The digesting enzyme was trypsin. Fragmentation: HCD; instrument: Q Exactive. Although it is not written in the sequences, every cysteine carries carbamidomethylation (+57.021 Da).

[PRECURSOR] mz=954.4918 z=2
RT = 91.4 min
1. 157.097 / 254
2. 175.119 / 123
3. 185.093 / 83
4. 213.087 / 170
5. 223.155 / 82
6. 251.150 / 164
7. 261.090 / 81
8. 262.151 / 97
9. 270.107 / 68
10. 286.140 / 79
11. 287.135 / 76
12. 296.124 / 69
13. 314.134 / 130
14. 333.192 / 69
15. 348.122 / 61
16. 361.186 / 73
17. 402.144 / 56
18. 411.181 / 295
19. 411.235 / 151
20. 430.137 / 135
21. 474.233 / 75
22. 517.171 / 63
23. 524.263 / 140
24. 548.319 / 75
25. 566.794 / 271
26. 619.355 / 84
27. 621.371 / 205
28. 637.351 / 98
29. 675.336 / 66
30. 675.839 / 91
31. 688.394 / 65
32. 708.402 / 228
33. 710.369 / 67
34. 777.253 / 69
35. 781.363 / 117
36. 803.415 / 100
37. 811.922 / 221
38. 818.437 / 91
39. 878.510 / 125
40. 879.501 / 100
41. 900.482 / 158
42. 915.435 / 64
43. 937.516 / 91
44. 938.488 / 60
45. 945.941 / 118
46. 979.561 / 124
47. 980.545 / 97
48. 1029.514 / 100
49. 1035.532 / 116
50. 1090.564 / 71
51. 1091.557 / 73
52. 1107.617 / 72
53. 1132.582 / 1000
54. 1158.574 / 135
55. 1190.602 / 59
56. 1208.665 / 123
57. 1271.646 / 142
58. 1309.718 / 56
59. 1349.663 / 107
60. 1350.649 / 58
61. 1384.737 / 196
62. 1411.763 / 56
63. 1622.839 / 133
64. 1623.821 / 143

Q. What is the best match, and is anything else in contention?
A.
1) LCHILLEEPDLETAVR (90%)

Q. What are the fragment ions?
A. 411.18 is b3; 1384.74 is y12; 900.48 is y8; 1271.65 is y11; 524.26 is b4; 1158.57 is y10; 175.12 is y1; 803.42 is y7; 1029.51 is y9; 637.35 is b5; 688.39 is y6

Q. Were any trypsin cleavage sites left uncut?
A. It has none.

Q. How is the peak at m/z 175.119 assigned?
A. m/z 175.119 represents y1, namely the last residue (R), charge 1+.

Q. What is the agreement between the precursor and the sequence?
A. The calculated m/z comes out at 954.4984, for an error of -6.9 ppm.